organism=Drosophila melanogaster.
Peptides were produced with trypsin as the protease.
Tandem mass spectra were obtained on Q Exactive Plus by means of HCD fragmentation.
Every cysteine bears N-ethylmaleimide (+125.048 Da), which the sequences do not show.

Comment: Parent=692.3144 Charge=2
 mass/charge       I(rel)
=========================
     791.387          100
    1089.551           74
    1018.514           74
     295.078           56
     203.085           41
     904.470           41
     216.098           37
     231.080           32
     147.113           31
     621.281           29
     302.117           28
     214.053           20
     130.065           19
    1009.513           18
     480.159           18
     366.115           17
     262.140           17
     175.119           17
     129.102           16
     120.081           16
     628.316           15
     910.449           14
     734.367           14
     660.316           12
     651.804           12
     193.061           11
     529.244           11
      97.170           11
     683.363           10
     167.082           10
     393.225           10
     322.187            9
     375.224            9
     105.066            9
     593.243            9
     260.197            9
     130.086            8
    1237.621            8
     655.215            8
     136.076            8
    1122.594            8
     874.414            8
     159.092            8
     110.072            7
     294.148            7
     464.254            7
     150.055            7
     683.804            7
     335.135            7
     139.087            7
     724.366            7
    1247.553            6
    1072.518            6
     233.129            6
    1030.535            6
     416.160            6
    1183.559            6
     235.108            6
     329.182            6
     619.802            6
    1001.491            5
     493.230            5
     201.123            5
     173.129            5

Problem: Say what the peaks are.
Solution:
120.081,F immonium
175.119,y(1)
231.080,b(2)-CH4SO
295.078,b(2)
302.117,b(3)-CH4SO
322.187,y(2)
366.115,b(3)
393.225,y(3)
416.160,b(4)-CH4SO
480.159,b(4)
529.244,b(5)-CH4SO
593.243,b(5)
621.281,y(4)
660.316,precursor-CH4SO++
683.804,precursor-NH3++
734.367,y(5)
791.387,y(6)
904.470,y(7)
1001.491,y(8)-NH3
1018.514,y(8)
1072.518,y(9)-NH3
1089.551,y(9)

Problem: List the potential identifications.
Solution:
1. M[+15.9949]M[+15.9949]ANLGLCAFR (near certain, 99%)

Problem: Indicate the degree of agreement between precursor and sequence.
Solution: m/z (calc) = 692.3145; error = -0.2 ppm.